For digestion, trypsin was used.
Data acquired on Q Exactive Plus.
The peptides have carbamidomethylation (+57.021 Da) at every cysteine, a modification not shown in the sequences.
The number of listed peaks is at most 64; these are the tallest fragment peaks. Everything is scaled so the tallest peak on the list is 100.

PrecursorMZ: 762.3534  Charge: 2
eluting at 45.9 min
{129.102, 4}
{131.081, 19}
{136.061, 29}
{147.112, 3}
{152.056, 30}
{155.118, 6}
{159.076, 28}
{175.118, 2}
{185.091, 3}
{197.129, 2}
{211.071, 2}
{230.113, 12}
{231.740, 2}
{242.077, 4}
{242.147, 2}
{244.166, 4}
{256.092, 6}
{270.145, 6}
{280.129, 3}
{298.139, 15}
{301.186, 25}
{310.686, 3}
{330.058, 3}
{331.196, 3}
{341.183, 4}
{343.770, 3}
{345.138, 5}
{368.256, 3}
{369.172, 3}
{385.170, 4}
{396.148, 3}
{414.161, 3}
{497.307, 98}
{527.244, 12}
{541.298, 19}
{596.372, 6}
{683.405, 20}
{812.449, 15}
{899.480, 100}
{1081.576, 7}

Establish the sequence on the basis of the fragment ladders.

The precursor at m/z 762.3534, charge 2+, has a neutral mass of 1522.692 Da.

The y ions, taken from the C-terminus, build up from water plus a proton (19.018):
y1 147.112: +128.094 = K
y2 244.166: +97.054 = P
y3 301.186: +57.020 = G
y5 497.307: +196.121 = maybe P + V; order not shown
y6 596.372: +99.065 = V
y7 683.405: +87.033 = S
y8 812.449: +129.044 = E
y9 899.480: +87.031 = S
Mass difference, last y ion to MH+: 624.22 = a gap (residues unknown)

b series from the N-terminal end, starting value H+ (1.007):
b2 159.076: +158.069 = maybe A + S, or G + T; order not shown
b3 230.113: +71.037 = A
b4 345.138: +115.025 = D

Given the precursor mass, the b ion at 345.138 and the y ion at 899.480 break bonds that are 280.09 apart: a gap (residues unknown)

Result: [gap 158.069]AD[gap 280.09]SESV[gap 196.121]GPK, incomplete where a mass is shown.

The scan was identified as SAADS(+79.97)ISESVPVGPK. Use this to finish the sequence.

158.069 Da is SA, whose residues add up to 158.069.
280.09 Da is S(+79.97)I, whose residues add up to 280.082.
196.121 Da is PV, whose residues add up to 196.121.
Total: 1522.692 Da calculated, 1522.692 Da from the precursor.

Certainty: confident
Marked peaks:
y1-H2O 129.102
a2 131.081
y1 147.112
b2 159.076
internal VP 197.129
b3 230.113
y2 244.166
y3 301.186
b4 345.138
b5-H3PO4 414.161
y5 497.307
b6-H3PO4 527.244
y11-H3PO4²⁺ 541.298
y6 596.372
y7 683.405
y8 812.449
y9 899.480
y11-H3PO4 1081.576